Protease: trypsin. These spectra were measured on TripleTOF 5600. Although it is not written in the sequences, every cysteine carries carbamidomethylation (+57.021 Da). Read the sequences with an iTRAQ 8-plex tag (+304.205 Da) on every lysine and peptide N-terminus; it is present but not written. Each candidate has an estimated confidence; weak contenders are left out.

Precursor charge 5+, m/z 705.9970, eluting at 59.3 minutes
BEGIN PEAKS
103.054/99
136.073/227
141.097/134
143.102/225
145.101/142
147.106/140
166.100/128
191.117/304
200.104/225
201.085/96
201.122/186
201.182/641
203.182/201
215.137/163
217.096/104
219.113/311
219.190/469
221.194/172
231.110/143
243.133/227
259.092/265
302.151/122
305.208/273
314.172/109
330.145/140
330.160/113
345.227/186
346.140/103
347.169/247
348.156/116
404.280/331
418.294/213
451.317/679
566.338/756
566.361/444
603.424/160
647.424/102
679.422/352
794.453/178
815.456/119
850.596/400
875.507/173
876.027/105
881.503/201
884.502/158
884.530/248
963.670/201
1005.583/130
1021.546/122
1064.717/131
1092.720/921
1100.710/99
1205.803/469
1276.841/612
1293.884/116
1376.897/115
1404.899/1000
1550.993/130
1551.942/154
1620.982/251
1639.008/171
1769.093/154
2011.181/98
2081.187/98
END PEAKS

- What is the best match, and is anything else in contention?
  LKLELAQFSELEAFAQFASDLDK
Reliability: secure, 99%

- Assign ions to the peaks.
  internal AF-CO at 191.117, internal AQ at 200.104, internal EA at 201.085, internal LE-CO at 215.137, internal AF at 219.113, internal LE at 243.133, internal ELA at 314.172, internal EAF-H2O at 330.145, internal AQF at 347.169, internal EAF at 348.156, b1 at 418.294, y1 at 451.317, y2 at 566.338, y3 at 679.422, y4 at 794.453, b2 at 850.596, b10-H2O^2 at 875.507, b10-NH3^2 at 876.027, y5 at 881.503, b10^2 at 884.530, b3 at 963.670, b12^2 at 1005.583, b4 at 1092.720, b5 at 1205.803, b6 at 1276.841, a7 at 1376.897, b7 at 1404.899, b8 at 1551.942, b9-H2O at 1620.982, b9 at 1639.008, b13 at 2081.187

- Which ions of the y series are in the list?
  y1, y2, y3, y4 and y5.